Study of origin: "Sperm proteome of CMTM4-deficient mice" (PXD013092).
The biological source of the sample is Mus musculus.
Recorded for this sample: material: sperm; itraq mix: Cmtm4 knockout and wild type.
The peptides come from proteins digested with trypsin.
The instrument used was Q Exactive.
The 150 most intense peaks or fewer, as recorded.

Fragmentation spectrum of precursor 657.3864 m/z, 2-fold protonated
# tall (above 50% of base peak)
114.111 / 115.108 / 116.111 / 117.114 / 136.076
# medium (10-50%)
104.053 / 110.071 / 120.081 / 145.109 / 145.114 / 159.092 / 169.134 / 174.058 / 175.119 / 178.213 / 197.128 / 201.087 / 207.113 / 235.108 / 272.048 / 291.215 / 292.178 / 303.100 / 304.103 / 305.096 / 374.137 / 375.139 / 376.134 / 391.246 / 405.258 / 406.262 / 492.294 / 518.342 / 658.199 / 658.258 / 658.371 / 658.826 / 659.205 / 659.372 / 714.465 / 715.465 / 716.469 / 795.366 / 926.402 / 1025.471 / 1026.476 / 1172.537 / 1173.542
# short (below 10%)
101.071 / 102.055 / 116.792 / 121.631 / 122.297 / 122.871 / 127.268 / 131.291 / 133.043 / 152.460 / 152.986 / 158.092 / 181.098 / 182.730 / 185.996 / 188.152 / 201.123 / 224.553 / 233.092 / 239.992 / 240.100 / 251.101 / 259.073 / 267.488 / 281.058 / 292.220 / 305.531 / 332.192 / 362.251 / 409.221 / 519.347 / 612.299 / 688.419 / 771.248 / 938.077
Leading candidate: (+42.01)-MEALIPVINK(+144.10), probability 99%
Molecular formula: C57[13C]3H104N13[15N]O16S
Calculated monoisotopic mass: 1312.7546 Da
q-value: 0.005
Protein: Dynamin-1-like protein (Dnm1l, Q8K1M6)
Position in protein: 1-10
Taxon: Mus musculus
Order taken from the database: P6-V7
Peak assignments: 117.114 tag reporter; 116.111 tag reporter; 115.108 tag reporter; 114.111 tag reporter; 291.215 y1; 303.100 b2; 374.137 b3; 145.109 intact tag; 714.465 y5; 518.342 y3; 304.103 b2 M+1; 174.058 b1; 405.258 y2; 104.053 imm. M; 519.347 y3 M+1; 292.220 y1 M+1; 102.055 imm. E